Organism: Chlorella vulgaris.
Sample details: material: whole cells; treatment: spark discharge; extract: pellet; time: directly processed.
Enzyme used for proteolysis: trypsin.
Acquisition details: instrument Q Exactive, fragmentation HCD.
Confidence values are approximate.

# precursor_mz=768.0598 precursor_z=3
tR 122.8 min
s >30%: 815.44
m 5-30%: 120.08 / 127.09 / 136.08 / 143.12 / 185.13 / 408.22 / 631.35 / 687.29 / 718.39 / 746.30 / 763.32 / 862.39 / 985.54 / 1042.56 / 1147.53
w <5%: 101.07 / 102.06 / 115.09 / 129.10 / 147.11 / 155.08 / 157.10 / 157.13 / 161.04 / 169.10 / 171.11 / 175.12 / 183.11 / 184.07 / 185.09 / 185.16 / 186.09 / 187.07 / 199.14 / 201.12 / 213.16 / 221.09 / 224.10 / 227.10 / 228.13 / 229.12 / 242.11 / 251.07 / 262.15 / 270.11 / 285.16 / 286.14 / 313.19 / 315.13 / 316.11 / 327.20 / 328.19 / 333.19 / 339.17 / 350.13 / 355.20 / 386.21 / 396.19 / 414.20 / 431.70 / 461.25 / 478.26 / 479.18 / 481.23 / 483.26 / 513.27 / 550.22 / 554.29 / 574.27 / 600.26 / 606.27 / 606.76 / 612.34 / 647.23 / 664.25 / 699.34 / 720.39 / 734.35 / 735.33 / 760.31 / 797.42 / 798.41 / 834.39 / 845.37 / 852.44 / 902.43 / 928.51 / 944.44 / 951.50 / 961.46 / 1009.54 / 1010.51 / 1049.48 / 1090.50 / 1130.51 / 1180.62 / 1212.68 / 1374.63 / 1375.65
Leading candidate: YGEEANVVVEGLGGLPSGLQASR
Probability correct: 0.99
Not ruled out: none close
Calculated monoisotopic mass: 2301.1601 Da
Share of listed intensity explained: 74%
Taxon: Chlorella vulgaris
Measured neutral mass: 2301.158 Da
Residues the ladder does not order: Y1-G2, G18-L19
What each peak is: [(815.44, "y8"), (408.22, "y8^2"), (1042.56, "y11"), (718.39, "y7"), (136.08, "Y immonium"), (631.35, "y6"), (763.32, "b7"), (862.39, "b8"), (1147.53, "b11"), (985.54, "y10"), (746.30, "b7-NH3"), (143.12, "internal GL-CO"), (798.41, "y8-NH3"), (102.06, "E immonium"), (461.25, "y4"), (185.09, "internal PS"), (171.11, "internal GL"), (175.12, "y1"), (286.14, "internal VEG"), (845.37, "b8-NH3"), (157.10, "internal PS-CO"), (187.07, "internal GE"), (961.46, "b9"), (229.12, "internal VE"), (664.25, "b6"), (797.42, "y8-H2O"), (228.13, "internal GLG"), (242.11, "internal PSG"), (1212.68, "y13"), (647.23, "b6-NH3"), (333.19, "y3"), (414.20, "internal EANV"), (201.12, "internal VE-CO"), (928.51, "y9"), (350.13, "b3"), (285.16, "internal ANV"), (313.19, "internal NVV"), (479.18, "b4"), (735.33, "a7"), (101.07, "Q immonium"), (550.22, "b5"), (1090.50, "b10"), (316.11, "internal GEE"), (513.27, "y11-NH3^2"), (262.15, "y2"), (221.09, "b2"), (944.44, "b9-NH3"), (186.09, "internal AN"), (355.20, "internal GLPS"), (199.14, "internal VV"), (315.13, "internal EAN"), (386.21, "internal SGLQ"), (224.10, "internal PSG-H2O"), (554.29, "internal PSGLQA"), (328.19, "internal VVE")]